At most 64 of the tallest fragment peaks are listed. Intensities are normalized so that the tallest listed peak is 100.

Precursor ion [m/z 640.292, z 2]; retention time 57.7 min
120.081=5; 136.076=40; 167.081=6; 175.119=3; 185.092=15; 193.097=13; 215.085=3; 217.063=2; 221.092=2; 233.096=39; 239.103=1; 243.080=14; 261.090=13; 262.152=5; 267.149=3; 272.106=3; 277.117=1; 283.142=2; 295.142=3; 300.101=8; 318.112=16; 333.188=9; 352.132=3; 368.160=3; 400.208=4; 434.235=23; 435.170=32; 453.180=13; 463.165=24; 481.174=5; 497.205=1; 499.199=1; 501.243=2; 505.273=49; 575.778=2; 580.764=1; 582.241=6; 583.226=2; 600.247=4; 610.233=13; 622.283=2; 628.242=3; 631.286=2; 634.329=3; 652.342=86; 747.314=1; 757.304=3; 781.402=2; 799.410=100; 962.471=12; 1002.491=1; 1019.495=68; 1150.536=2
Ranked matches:
1. EMGYFFATASR: almost certain
Mods: none; Formula: C58H82N14O17S; Monoisotopic mass: 1278.5703 Da; Protein: Elongator complex protein 2 (elp2, O94533); Taxon: Schizosaccharomyces pombe; Measured neutral mass: 1278.569 Da; Order taken from the database: none
Fragment assignments:
ion	m/z
y7	799.410
y6	652.342
y9	1019.495
y5	505.273
immonium Y	136.076
a2	233.096
b4-H2O	463.165
y4	434.235
b3	318.112
b2-H2O	243.080
int. GY-CO	193.097
b5-H2O	610.233
b2	261.090
a4	453.180
y8	962.471
y3	333.188
b3-H2O	300.101
immonium F	120.081
b4	481.174
y2	262.152
y7^2+	400.208
a5	600.247
b6-H2O	757.304
b5	628.242
int. GYF	368.160
int. FF-CO	267.149
y1	175.119
int. FF	295.142
y6-H2O	634.329
int. MGY	352.132
prec-H2O^2+	631.286
y10	1150.536
y7-H2O	781.402
int. GY	221.092
y9-H2O^2+	501.243
int. MGYF	499.199

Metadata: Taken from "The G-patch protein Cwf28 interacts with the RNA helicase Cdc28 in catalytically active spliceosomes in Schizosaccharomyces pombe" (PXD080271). Sample organism: Schizosaccharomyces pombe. Experimental condition: strain: h- cwf28-TAP::KanMX4; genotype: Cwf28 C-terminally TAP-tagged; material: tandem affinity purification eluate from cells; treatment: bait: Cwf28-TAP; medium: YE + 5S, 32 °C; extract: tandem affinity purification, tryptic digest. Digestion protease: trypsin. Acquired on LTQ Orbitrap Elite with HCD.